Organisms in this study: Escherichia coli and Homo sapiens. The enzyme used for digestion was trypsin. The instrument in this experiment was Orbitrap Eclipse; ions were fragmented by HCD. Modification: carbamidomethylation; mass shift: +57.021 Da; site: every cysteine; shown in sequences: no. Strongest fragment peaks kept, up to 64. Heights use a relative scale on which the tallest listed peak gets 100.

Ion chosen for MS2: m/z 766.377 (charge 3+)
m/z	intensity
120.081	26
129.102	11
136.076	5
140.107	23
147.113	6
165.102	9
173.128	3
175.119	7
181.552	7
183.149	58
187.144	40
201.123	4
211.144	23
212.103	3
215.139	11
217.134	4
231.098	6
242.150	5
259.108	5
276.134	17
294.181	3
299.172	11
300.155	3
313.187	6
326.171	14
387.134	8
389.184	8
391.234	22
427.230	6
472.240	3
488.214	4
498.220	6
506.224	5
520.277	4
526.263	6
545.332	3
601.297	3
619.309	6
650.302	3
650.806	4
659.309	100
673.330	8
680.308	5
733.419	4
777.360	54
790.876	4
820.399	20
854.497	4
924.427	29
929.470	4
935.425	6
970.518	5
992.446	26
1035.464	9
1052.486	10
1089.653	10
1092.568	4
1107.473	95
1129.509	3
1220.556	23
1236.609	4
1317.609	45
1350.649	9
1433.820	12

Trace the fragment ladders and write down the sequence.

With a charge of 3+, the precursor at m/z 766.377 amounts to 2296.109 Da as a neutral molecule.

Reading the y ions from the C-terminus, with water plus a proton (19.018) as the start:
y1 147.113: +128.095 = K
y2 294.181: +147.068 = F
y3 391.234: +97.053 = P
y4 520.277: +129.043 = E
y5 680.308: +160.031 = C(+57.02)
y6 777.360: +97.052 = P
y7 924.427: +147.067 = F
y8 1052.486: +128.059 = Q
y ion 1236.609: +184.123 = possibly A + L/I
y ion 1350.649: +114.040 = N
Step from the final y ion to the whole peptide (MH+): 946.47 = residues left unassigned

Beginning at a proton (1.007), read the b ions from the N-terminus:
b2 276.134: +275.127 = possibly F + Q, or K + M(+15.99)
b4 506.224: +230.090 = possibly E + T, or M + V
b5 619.309: +113.085 = L/I

Given the precursor mass, the b ion at 619.309 and the y ion at 1350.649 break bonds that are 328.17 apart: residues left unassigned

Sequence with mass gaps: [275.127][230.090]L[328.17]N[184.123]QFPCEPFK. Leu and Ile weigh the same, so both are written L.

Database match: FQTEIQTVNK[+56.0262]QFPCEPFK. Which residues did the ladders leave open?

The gap of 275.127 is FQ, calculated 275.127.
The gap of 230.090 is TE, calculated 230.090.
The gap of 328.17 is QTV, calculated 328.175.
The gap of 184.123 is K[+56.0262], calculated 184.121.
Its calculated mass is 2296.120 Da, and the precursor gives 2296.109.

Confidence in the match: fairly confident, 90%
Labelled peaks: {"immonium F": 120.081, "y1-H2O": 129.102, "y1": 147.113, "b2-NH3": 259.108, "b2": 276.134, "y2": 294.181, "int. PCE": 387.134, "y6++": 389.184, "y3": 391.234, "int. NK[+56.0262]Q": 427.230, "int. QTEI": 472.240, "b4-H2O": 488.214, "b4": 506.224, "y4": 520.277, "b5-H2O": 601.297, "b5": 619.309, "y5": 680.308, "y6": 777.360, "y7": 924.427, "b8-H2O": 929.470, "y8-NH3": 1035.464, "y8": 1052.486, "y9": 1236.609, "y10": 1350.649}